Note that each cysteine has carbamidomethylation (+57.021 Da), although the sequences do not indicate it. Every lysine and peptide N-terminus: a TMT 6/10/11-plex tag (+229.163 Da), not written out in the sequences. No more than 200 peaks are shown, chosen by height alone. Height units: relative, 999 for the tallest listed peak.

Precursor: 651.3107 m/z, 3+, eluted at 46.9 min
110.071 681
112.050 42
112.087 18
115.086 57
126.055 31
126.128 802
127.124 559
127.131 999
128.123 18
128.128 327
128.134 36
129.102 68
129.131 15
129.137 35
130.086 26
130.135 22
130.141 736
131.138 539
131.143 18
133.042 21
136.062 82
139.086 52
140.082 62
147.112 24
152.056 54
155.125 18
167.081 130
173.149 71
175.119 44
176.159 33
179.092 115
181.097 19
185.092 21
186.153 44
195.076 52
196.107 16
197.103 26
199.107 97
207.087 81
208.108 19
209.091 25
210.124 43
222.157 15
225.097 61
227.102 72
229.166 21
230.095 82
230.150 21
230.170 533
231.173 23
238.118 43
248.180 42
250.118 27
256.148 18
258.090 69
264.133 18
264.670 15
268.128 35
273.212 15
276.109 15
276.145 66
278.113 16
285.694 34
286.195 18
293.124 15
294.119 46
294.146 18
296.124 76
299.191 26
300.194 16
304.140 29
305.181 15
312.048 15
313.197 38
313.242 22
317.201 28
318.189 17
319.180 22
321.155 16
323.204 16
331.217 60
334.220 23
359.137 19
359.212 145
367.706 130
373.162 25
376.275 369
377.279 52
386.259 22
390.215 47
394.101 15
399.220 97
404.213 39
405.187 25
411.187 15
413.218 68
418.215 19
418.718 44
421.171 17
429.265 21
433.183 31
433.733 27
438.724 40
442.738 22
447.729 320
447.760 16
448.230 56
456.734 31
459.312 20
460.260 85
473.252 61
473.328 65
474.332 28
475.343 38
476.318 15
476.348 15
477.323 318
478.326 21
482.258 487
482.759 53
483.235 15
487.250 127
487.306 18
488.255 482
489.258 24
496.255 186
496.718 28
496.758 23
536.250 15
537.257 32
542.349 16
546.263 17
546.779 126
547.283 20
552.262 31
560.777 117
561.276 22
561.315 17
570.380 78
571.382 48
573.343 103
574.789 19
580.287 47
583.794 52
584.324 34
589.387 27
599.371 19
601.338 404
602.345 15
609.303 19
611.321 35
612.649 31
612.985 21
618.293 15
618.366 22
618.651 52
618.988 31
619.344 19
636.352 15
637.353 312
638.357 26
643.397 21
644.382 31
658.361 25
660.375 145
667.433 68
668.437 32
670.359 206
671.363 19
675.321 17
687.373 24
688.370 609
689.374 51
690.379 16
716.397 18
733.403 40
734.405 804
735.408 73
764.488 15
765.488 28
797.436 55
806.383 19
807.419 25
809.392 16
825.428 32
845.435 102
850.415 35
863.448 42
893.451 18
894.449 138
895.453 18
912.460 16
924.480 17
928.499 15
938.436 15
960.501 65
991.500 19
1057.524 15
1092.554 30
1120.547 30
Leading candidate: EELSHS[Phospho]PEPCTK - high
PTMs: phosphorylation on S6
Formula: C74[13C]8H133N18[15N]2O30PS
Mass error: -3.1 ppm
Bonds covered: 11 of 11
Taxon: Homo sapiens
Observed mass: 1950.910 Da
Marked peaks: 110.071 = imm H, 126.128 = reporter ion, 127.124 = reporter ion, 127.131 = reporter ion, 128.123 = reporter ion, 128.128 = reporter ion, 128.134 = reporter ion, 129.131 = reporter ion, 129.137 = reporter ion, 130.135 = reporter ion, 130.141 = reporter ion, 131.138 = reporter ion, 131.143 = reporter ion, 133.042 = imm C(cam), 197.103 = int SH-CO, 199.107 = int PE-CO, 207.087 = int SH-H2O, 209.091 = int PE-H2O, 225.097 = int SH, 227.102 = int PE, 230.095 = int PC-CO, 230.170 = whole tag, 231.173 = whole tag+i, 258.090 = int PC, 319.180 = y3(2+), 331.217 = a1, 359.137 = int PCT, 359.212 = b1, 367.706 = y4(2+), 376.275 = y1, 377.279 = y1+i, 394.101 = int S[Phospho]PE, 404.213 = b5-H2O(2+), 413.218 = b5(2+), 447.729 = b6-H3PO4(2+), 448.230 = b6-H3PO4(2+)+i, 459.312 = y2-H2O, 460.260 = a2, 477.323 = y2, 478.326 = y2+i, 488.255 = b2, 489.258 = b2+i, 496.255 = b7-H3PO4(2+), 496.718 = b6(2+), 496.758 = b7-H3PO4(2+)+i, 560.777 = b8-H3PO4(2+), 561.276 = b8-H3PO4(2+)+i, 573.343 = a3, 583.794 = y8-H3PO4(2+), 601.338 = b3, 602.345 = b3+i, 609.303 = b9-H3PO4(2+), 618.651 = p-H3PO4(3+), 618.988 = p-H3PO4(3+)+i, 619.344 = y3-H2O, 637.353 = y3, 638.357 = y3+i, 660.375 = a4, 670.359 = b4-H2O, 671.363 = b4-H2O+i, 688.370 = b4, 689.374 = b4+i, 690.379 = b4+2i, 716.397 = y4-H2O, 734.405 = y4, 735.408 = y4+i, 797.436 = a5, 807.419 = b5-H2O, 825.428 = b5, 845.435 = y5-H2O, 863.448 = y5, 894.449 = b6-H3PO4, 895.453 = b6-H3PO4+i, 960.501 = y6, 991.500 = b7-H3PO4, 1120.547 = b8-H3PO4

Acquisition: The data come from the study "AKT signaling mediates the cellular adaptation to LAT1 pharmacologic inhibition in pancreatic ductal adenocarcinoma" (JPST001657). Species: Homo sapiens. Cell lysates digested, labelled with tandem mass tags, phosphopeptides enriched by immobilized metal affinity chromatography (stepwise elution fractions); LC-MS/MS on a Q Exactive with MS2-based TMT quantitation. The peptides result from digestion with trypsin. Instrument of acquisition: Q Exactive.